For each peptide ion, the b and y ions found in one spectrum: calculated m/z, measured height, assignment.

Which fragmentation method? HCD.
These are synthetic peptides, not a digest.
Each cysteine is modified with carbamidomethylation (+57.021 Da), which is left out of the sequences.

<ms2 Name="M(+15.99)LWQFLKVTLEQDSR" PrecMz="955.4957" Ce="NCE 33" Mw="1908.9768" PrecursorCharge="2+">
<MZ>175.12 261.13 262.15 377.18 447.21 505.24 575.26 594.83 634.28 668.37 722.33 732.40 747.36 825.44 848.41 881.98 947.48 1062.58 1075.57 1188.66 1335.73 1463.79 1649.86 1762.95</MZ>
<height>15 31 92 6 48 21 17 4 16 4 14 13 17 47 85 11 100 10 91 72 79 45 15 4</height>
<annotation>"y1" "b2" "y2" "y3" "b3" "y4" "b4" "y10(2+)" "y5" "y11(2+)" "b5" "y12(2+)" "y6" "y13(2+)" "y7" "y14(2+)" "y8" "b8" "y9" "y10" "y11" "y12" "y13" "y14"</annotation>
</ms2>

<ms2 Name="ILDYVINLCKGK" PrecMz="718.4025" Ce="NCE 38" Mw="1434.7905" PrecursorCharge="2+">
<MZ>147.11 204.13 227.18 332.23 342.20 416.74 466.27 492.26 505.27 547.80 604.33 605.34 661.86 717.42 719.39 831.46 832.47 931.54 1094.60 1209.63 1322.71</MZ>
<height>6 25 54 42 100 3 3 72 8 5 6 34 3 1 64 1 77 33 16 30 5</height>
<annotation>"y1" "y2" "b2" "y3" "b3" "y7(2+)" "y8(2+)" "y4" "b4" "y9(2+)" "b5" "y5" "y11(2+)" "b6" "y6" "b7" "y7" "y8" "y9" "y10" "y11"</annotation>
</ms2>

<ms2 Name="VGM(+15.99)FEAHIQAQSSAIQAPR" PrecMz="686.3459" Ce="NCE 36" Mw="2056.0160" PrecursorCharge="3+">
<MZ>157.10 172.11 175.12 272.17 304.13 343.21 451.22 471.27 515.24 584.35 651.28 655.39 703.88 742.42 788.34 829.45 877.45 901.42 957.51 979.48 1028.55 1100.52 1156.61 1269.69 1406.75 1477.79</MZ>
<height>20 3 19 26 18 32 7 52 7 40 5 36 16 49 12 100 11 12 35 11 59 10 60 29 7 5</height>
<annotation>"b2" "y3(2+)" "y1" "y2" "b3" "y3" "b8(2+)" "y4" "b9(2+)" "y5" "b6" "y6" "y13(2+)" "y7" "b7" "y8" "y16(2+)" "b8" "y9" "y18(2+)" "y10" "b10" "y11" "y12" "y13" "y14"</annotation>
</ms2>

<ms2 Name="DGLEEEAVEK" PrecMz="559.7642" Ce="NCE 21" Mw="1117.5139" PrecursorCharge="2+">
<MZ>147.11 173.06 276.16 286.14 375.22 415.18 417.20 446.26 473.74 502.25 544.22 575.30 704.35 833.39 843.37 946.47 972.42</MZ>
<height>19 10 17 58 4 26 5 10 35 10 5 21 61 100 7 8 5</height>
<annotation>"y1" "b2" "y2" "b3" "y3" "b4" "y7(2+)" "y4" "y8(2+)" "y9(2+)" "b5" "y5" "y6" "y7" "b8" "y8" "b9"</annotation>
</ms2>

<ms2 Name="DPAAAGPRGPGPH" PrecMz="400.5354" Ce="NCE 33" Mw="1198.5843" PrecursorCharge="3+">
<MZ>156.08 204.11 213.09 232.62 253.13 284.12 310.67 355.16 359.19 387.70 397.20 407.20 423.22 426.20 458.74 464.23 483.22 494.26 542.79 620.33 717.38 774.40 845.44 916.47 947.47 987.51</MZ>
<height>99 1 43 1 24 32 2 7 20 86 1 7 98 2 96 10 1 100 4 3 8 15 11 2 1 1</height>
<annotation>"y1" "y4(2+)" "b2" "y5(2+)" "y2" "b3" "y6(2+)" "b4" "y7(2+)" "y8(2+)" "b9(2+)" "y4" "y9(2+)" "b5" "y10(2+)" "y5" "b6" "y11(2+)" "y12(2+)" "y6" "y7" "y8" "y9" "y10" "b11" "y11"</annotation>
</ms2>

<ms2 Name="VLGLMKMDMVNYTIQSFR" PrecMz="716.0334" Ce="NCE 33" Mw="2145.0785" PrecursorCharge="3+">
<MZ>175.12 213.16 270.18 409.22 537.28 650.36 751.41 773.44 816.90 888.47 914.47 967.47 1019.51 1028.52 1118.58 1127.58 1373.65 1504.69</MZ>
<height>36 42 31 25 66 92 100 17 13 31 60 16 39 81 13 12 21 16</height>
<annotation>"y1" "b2" "b3" "y3" "y4" "y5" "y6" "b7" "y13(2+)" "b8" "y7" "y16(2+)" "b9" "y8" "b10" "y9" "y11" "y12"</annotation>
</ms2>

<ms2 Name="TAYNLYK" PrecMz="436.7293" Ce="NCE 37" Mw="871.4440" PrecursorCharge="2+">
<MZ>147.11 173.09 310.18 336.16 423.26 537.30 563.28 700.37 771.40</MZ>
<height>53 45 100 3 33 36 1 36 11</height>
<annotation>"y1" "b2" "y2" "b3" "y3" "y4" "b5" "y5" "y6"</annotation>
</ms2>

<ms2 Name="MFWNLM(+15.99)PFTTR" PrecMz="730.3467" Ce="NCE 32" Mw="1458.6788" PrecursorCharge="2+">
<MZ>175.12 276.17 279.12 311.17 377.21 465.20 524.28 579.24 591.29 621.34 692.32 768.37 839.36 881.45 995.50 1181.58 1328.65</MZ>
<height>14 7 17 2 7 8 3 6 2 100 7 37 2 20 32 16 3</height>
<annotation>"y1" "y2" "b2" "y5(2+)" "y3" "b3" "y4" "b4" "y9(2+)" "y5" "b5" "y6" "b6" "y7" "y8" "y9" "y10"</annotation>
</ms2>